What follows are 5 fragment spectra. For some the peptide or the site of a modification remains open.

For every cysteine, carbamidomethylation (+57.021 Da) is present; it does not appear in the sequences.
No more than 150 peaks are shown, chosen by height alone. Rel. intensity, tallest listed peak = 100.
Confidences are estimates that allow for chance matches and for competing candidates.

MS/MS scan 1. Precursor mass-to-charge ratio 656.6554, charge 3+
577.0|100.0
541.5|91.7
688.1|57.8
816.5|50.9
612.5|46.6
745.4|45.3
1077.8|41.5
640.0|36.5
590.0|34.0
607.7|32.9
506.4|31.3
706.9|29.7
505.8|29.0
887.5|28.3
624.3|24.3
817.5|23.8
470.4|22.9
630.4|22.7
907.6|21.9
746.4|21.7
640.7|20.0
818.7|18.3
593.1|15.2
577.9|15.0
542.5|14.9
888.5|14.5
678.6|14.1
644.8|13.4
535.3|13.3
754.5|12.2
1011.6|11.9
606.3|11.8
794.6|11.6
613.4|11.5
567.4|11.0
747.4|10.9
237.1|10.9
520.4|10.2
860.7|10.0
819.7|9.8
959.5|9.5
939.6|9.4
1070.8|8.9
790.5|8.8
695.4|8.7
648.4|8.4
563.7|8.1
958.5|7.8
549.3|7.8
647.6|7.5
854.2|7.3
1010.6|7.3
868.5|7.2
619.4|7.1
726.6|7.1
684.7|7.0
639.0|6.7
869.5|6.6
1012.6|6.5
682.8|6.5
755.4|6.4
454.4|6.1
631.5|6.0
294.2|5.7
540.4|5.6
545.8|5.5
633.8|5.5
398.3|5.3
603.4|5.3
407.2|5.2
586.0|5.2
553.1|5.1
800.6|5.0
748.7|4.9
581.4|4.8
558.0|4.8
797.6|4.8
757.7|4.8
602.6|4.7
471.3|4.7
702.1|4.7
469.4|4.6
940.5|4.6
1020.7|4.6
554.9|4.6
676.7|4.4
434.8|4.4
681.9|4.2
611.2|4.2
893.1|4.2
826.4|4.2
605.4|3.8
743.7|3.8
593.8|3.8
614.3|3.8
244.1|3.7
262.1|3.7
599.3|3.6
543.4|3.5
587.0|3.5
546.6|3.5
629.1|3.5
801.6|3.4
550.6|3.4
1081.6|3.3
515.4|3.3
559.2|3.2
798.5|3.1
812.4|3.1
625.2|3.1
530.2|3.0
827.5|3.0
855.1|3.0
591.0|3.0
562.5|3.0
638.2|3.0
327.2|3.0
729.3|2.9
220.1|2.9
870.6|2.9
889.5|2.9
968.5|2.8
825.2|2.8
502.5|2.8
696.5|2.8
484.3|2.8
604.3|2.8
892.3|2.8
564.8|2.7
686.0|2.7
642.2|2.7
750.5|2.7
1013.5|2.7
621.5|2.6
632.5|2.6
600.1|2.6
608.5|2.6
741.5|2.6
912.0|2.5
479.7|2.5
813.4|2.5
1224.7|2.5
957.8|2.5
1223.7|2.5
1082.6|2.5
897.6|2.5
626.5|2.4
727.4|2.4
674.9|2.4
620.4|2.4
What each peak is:
m/z 630.4: y6
m/z 745.4: y7 +D
m/z 816.5: y8 +A
m/z 887.5: y9 +A
m/z 958.5: y10 +A
m/z 398.3: b5
m/z 469.4: b6 +A
m/z 540.4: b7 +A
m/z 797.6: b10 +DAA
m/z 868.5: b11 +A
m/z 939.6: b12 +A
m/z 470.4: b12 2+
m/z 1010.6: b13 +A
m/z 505.8: b13 2+
m/z 1081.6: b14 +A
m/z 541.5: b14 2+
m/z 577.0: b15 2+ +A
m/z 1223.7: b16 +A
m/z 612.5: b16 2+
m/z 648.4: y15-H2O 2+
m/z 631.5: y6 M+1
m/z 746.4: y7 M+1
m/z 817.5: y8 M+1
m/z 888.5: y9 M+1
m/z 1082.6: b14 M+1
Hits: {"LAAAAAADAAAAAAAADPEAADK": 0.99}

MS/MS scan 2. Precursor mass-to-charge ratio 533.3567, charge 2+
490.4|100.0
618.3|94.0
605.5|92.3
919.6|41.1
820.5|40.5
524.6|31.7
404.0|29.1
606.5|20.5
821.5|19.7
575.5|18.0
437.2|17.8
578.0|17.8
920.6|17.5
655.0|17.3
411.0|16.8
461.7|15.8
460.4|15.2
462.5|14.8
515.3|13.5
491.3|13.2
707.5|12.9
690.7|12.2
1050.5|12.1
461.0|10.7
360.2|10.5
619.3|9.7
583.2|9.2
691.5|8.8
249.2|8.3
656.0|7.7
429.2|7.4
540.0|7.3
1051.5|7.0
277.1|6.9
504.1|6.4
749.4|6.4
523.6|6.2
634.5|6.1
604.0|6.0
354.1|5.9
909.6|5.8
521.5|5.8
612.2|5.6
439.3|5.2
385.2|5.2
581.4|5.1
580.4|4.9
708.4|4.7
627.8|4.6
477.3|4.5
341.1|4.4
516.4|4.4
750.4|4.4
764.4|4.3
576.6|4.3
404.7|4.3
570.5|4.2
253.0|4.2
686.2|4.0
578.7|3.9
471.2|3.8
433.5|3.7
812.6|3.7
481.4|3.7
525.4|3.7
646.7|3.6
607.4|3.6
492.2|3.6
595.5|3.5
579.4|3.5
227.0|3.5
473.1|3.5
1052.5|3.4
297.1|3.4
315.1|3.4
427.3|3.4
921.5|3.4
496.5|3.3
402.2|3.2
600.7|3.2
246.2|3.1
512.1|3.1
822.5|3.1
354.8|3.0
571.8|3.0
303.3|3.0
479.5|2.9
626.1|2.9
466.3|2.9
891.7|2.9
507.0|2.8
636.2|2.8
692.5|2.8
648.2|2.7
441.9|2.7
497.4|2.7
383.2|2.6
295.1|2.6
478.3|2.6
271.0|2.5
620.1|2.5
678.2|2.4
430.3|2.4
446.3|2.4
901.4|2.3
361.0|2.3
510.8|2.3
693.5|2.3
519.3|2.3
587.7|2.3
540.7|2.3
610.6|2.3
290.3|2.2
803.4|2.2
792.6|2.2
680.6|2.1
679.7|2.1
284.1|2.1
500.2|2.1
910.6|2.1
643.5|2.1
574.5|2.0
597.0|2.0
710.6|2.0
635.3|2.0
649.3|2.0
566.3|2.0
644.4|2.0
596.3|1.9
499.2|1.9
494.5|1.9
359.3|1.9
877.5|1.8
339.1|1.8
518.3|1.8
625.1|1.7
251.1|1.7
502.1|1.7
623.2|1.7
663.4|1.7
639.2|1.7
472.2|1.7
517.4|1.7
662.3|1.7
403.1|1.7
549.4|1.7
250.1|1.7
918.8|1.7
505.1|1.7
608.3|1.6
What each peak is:
m/z 246.2: y2 +VK
m/z 812.6: y7
m/z 909.6: y8 +P
m/z 466.3: b4
m/z 579.4: b5 +L
m/z 707.5: b6 +Q
m/z 820.5: b7 +L
m/z 411.0: b7 2+
m/z 919.6: b8 +V
m/z 460.4: b8 2+
m/z 524.6: precursor-H2O 2+
m/z 708.4: b6 M+1
m/z 821.5: b7 M+1
m/z 910.6: y8 M+1
m/z 920.6: b8 M+1
Hits: {"RPLVLQLVK": 0.70}

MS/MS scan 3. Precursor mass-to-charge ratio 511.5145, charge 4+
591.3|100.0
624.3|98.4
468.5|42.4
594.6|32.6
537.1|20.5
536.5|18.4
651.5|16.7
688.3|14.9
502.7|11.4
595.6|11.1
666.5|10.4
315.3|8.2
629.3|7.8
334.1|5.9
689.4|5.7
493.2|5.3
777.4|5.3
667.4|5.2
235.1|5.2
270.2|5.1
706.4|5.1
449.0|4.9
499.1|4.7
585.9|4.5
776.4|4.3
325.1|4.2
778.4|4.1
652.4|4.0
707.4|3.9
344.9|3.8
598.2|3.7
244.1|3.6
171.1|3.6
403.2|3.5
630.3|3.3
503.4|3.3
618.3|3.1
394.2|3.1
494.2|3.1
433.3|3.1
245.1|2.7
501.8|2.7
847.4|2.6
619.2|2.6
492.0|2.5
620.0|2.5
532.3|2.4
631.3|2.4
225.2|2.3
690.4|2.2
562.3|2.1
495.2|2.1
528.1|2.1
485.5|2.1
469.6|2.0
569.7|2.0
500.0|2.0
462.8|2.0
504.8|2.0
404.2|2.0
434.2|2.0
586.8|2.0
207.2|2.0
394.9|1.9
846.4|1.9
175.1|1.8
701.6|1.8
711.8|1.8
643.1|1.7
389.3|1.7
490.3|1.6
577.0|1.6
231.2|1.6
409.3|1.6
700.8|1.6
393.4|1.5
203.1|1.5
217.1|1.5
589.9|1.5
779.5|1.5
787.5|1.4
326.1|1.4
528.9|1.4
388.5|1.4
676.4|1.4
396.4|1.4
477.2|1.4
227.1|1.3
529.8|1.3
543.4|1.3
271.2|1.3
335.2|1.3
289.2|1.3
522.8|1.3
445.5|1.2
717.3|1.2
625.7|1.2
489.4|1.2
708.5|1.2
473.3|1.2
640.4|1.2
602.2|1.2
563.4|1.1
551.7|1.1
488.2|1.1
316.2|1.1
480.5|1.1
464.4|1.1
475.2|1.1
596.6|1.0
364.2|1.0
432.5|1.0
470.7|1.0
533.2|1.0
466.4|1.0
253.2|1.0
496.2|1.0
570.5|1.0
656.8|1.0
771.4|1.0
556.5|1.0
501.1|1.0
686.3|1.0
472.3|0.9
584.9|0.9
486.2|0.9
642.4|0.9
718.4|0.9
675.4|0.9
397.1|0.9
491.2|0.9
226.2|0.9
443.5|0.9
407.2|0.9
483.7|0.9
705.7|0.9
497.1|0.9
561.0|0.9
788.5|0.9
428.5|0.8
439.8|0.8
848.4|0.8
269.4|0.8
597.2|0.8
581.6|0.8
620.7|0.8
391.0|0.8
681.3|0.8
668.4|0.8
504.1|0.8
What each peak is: nothing assigned
Hits: no peptide assigned

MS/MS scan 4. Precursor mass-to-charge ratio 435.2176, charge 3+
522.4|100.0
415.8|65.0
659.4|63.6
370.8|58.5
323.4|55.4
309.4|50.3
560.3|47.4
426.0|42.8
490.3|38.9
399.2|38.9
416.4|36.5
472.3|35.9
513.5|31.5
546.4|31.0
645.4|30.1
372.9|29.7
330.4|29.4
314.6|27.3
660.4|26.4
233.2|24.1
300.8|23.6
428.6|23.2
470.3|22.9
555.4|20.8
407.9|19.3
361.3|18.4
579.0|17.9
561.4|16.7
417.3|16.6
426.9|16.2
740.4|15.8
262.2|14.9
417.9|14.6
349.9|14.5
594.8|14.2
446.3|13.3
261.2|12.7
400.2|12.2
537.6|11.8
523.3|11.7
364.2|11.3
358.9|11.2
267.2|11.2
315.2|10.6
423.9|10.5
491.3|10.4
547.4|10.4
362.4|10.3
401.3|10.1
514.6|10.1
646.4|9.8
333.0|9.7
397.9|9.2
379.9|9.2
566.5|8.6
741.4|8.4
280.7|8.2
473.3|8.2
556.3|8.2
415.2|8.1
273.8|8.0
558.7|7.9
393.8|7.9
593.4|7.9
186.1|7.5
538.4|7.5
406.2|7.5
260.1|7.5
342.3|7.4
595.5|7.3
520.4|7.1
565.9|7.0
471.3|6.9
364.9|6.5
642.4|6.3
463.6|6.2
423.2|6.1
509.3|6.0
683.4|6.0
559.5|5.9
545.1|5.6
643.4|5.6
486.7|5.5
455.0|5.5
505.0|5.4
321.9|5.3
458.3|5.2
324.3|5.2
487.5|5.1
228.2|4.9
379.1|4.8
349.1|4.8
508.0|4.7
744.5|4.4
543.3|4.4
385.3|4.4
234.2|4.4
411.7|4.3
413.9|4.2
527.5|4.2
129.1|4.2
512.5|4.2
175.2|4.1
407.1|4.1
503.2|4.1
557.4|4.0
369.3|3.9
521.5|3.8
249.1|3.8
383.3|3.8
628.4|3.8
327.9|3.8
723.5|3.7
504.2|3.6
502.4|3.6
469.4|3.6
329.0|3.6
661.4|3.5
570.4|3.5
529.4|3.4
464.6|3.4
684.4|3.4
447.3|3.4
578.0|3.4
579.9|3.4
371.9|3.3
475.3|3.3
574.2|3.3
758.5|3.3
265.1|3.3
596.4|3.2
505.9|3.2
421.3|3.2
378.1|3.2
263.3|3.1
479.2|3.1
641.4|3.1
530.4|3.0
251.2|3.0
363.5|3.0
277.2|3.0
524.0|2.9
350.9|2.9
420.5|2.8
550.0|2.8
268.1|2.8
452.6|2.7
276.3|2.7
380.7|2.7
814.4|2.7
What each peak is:
m/z 175.2: y1 +R
m/z 262.2: y2 +S
m/z 560.3: y5 +ARA
m/z 659.4: y6 +V
m/z 330.4: y6 2+
m/z 358.9: y7 2+ +G
m/z 415.8: y9 2+ +GG
m/z 645.4: b10
m/z 323.4: b10 2+
m/z 744.5: b11 +V
m/z 315.2: y3-H2O
m/z 372.9: b11 2+ or y14 3+
m/z 399.2: b6-H2O or b12-H2O 2+
m/z 561.4: y5 M+1
m/z 646.4: b10 M+1
m/z 660.4: y6 M+1
Hits: {"TSGGGGGGGGVARASR": 0.45}

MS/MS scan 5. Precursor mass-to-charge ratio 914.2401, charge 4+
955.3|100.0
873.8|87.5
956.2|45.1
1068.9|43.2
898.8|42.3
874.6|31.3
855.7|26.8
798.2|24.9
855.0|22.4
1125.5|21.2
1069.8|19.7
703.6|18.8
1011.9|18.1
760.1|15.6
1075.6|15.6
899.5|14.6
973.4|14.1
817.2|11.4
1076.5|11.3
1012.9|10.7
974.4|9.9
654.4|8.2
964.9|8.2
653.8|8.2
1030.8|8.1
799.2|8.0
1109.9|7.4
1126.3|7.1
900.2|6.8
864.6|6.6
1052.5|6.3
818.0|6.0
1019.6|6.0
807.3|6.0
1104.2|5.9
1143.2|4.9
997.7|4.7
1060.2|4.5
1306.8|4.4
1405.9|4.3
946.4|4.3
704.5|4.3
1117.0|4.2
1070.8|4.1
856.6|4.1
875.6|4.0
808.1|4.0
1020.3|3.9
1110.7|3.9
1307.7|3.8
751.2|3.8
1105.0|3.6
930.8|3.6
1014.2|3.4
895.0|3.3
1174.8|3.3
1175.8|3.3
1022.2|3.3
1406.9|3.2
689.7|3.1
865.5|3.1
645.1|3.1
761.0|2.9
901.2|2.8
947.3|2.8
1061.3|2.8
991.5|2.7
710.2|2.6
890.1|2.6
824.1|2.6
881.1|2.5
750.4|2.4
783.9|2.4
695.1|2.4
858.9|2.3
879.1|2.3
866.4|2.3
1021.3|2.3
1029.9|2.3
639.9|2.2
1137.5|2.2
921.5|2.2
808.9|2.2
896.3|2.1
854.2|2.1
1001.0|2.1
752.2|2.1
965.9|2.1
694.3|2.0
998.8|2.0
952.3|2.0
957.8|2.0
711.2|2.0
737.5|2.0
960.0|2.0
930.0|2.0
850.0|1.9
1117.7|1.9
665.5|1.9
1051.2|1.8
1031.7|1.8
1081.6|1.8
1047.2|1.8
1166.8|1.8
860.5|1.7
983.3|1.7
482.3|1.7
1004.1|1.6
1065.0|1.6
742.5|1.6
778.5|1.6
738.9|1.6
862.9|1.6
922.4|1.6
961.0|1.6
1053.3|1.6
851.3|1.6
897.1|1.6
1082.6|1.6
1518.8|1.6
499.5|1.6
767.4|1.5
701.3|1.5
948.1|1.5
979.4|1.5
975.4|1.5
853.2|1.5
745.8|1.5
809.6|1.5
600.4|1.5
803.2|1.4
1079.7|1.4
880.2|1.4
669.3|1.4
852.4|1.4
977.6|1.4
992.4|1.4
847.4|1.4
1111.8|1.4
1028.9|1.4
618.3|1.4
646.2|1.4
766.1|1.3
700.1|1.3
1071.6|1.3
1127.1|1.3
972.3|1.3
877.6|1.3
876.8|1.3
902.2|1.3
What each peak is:
m/z 997.7: y9
m/z 798.2: y15 2+
m/z 855.0: y16 2+ +N
m/z 898.8: y17 2+ +S
m/z 955.3: y18 2+ +I
m/z 1011.9: y19 2+ +I
m/z 1068.9: y20 2+ +N
m/z 1125.5: y21 2+ +L
m/z 921.5: b9
m/z 653.8: b13 2+
m/z 703.6: b14 2+ +V
m/z 760.1: b15 2+ +L
m/z 817.2: b16 2+ +N
m/z 873.8: b17 2+ +I
m/z 973.4: b19 2+ +IS
m/z 1030.8: b20 2+ +N
m/z 964.9: b19-H2O 2+ or b19-NH3 2+
m/z 922.4: b9 M+1
m/z 998.8: y9 M+1
Hits: {"DLVTAVGQHCPGAVLNIISNPVNSTVPIAAEQLKK": 0.99}

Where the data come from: Sample organism: Chlamydomonas reinhardtii. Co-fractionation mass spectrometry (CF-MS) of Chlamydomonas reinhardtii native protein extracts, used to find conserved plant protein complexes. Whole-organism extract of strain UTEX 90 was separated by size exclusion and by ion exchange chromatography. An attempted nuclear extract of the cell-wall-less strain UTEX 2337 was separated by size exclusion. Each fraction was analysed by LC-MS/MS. Experimental condition: run type: fraction series; strain: UTEX 2337 (cell wall-less); material: whole cells; extract: nuclear extract (CelLytic PN kit); method: size exclusion fractionation (BioSep-SEC-s4000), Orbitrap Fusion; fraction: 34. Protease for the digest: trypsin. Expect fragment mass errors of up to 0.5 m/z.